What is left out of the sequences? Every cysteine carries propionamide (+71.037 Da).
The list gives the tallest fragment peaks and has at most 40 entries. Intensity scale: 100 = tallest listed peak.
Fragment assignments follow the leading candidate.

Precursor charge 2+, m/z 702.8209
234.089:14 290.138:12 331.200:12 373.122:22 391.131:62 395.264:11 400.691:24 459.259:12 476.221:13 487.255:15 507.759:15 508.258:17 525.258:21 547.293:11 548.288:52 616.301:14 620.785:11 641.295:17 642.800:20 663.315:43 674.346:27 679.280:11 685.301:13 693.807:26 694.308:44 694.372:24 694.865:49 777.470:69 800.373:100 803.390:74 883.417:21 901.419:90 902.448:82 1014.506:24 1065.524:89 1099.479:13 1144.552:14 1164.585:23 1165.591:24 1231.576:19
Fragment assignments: y_6+ at 800.373, y_7+ at 901.419, b_3+ at 391.131, y_4+ at 548.288, prec-NH3++ at 694.308, y_5+ at 663.315, prec-H2O++ at 693.807, y_8+ at 1014.506, y_6++ at 400.691, b_3-H2O+ at 373.122, y_7-H2O+ at 883.417, y_8++ isotope at 508.258, y_8++ at 507.759, a_2+ at 234.089, b_9+ at 1099.479
Plausible peptides:
  CSELTHDLEMR, 0.99
Formula: C56H93N17O21S2
Mass error: +7.1 ppm
Share of listed intensity explained: 45%
Backbone bonds with an ion: 6 of 10
From protein: Coiled-coil domain-containing 92B (CCDC92B, A0A8I5KY20)
Location: 42-52
Organism: Homo sapiens
Measured neutral mass: 1403.627 Da

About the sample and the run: The sample was prepared from Homo sapiens. Sample details: material: cerebral cortex; clinical group: Alzheimer disease; extract: sarkosyl-insoluble fraction. Peptides were produced with trypsin as the protease. The data come from timsTOF Pro.